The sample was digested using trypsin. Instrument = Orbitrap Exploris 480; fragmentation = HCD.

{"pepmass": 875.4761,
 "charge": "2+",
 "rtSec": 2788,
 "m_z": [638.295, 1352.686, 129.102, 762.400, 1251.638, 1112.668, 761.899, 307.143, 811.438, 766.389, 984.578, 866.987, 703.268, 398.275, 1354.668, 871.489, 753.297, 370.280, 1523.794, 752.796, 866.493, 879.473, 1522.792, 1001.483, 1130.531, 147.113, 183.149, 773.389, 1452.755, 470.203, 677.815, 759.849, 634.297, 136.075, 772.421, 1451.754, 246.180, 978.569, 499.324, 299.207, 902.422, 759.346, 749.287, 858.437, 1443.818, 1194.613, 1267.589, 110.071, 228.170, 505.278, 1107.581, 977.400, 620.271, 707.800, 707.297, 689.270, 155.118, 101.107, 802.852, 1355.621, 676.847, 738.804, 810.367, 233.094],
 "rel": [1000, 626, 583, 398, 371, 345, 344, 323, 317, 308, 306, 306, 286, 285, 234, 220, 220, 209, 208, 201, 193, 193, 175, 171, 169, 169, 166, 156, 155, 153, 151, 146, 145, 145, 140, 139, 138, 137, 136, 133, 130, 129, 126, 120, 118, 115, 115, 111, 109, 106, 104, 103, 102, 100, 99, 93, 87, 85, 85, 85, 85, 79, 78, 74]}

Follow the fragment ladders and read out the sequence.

Precursor at m/z 875.4761 and 2+, hence neutral mass 1748.938 Da.

For the y series, read from the C-terminus and start from water plus a proton (19.018):
y1 147.113: +128.095 = K
y2 307.143: +160.030 = C(+57.02)
y3 470.203: +163.060 = Y
y5 638.295: +168.092 = a gap (could be A + P, in either order)
y6 766.389: +128.094 = K
y7 879.473: +113.084 = L/I
y9 1107.581: +228.108 = a gap (could be D + L/I, or E + V, or M + P, in either order)
y10 1194.613: +87.032 = S
y11 1251.638: +57.025 = G
y12 1352.686: +101.048 = T
y13 1451.754: +99.068 = V
y14 1522.792: +71.038 = A
From the last y ion to the whole peptide (MH+): 227.15 = a gap (could be A + R, or K + V, in either order)

Beginning at a proton (1.007), read the b ions from the N-terminus:
b2 228.170: +227.163 = a gap (could be K + V, in either order)
b3 299.207: +71.037 = A
b4 398.275: +99.068 = V
b5 499.324: +101.049 = T
b 772.421: +273.097 = a gap (could be C(+57.02) + L/I, or S + W, in either order)
b 871.489: +99.068 = V
b 984.578: +113.089 = L/I
b 1112.668: +128.090 = K
b 1443.818: +331.150 = residues not identified by this step
End of the b ladder to MH+ - H2O: 288.12 = a gap (could be C(+57.02) + K, in either order)

The complement of y 1107.581 lies 129.05 from b 772.421: E

From these steps alone: (227.163 Da)AVTGSEVLK(168.092 Da)YC(cam)K. Any L could be I.

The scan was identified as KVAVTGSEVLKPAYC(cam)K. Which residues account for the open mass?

KV accounts for the 227.163 gap (calc. 227.163).
PA accounts for the 168.092 gap (calc. 168.090).
The peptide's calculated mass is 1748.949 Da.

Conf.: 90%
Identified fragments: y5 = 638.295, y12 = 1352.686, y1-H2O = 129.102, y14^2 isotope = 762.400, y11 = 1251.638, b11 = 1112.668, y14^2 = 761.899, y2 = 307.143, y15^2 = 811.438, y6 = 766.389, b10 = 984.578, b4 = 398.275, b9 = 871.489, a4 = 370.280, y14 isotope = 1523.794, y7 = 879.473, y14 = 1522.792, y1 = 147.113, y13 isotope = 1452.755, y3 = 470.203, imm. Y = 136.075, b8 = 772.421, y13 = 1451.754, b5 = 499.324, b3 = 299.207, b14 = 1443.818, y10 = 1194.613, b2 = 228.170, y9 = 1107.581, a1 = 101.107, y12^2 = 676.847
Likely also present: MTYSHEVEHMC(cam)VVK/2 at m/z 875.39, with b2 = 233.094, y2 = 246.180, y4 = 505.278, b6 = 749.287, y7 = 902.422, b8 = 977.400, y8 = 1001.483, y9 = 1130.531, y10 = 1267.589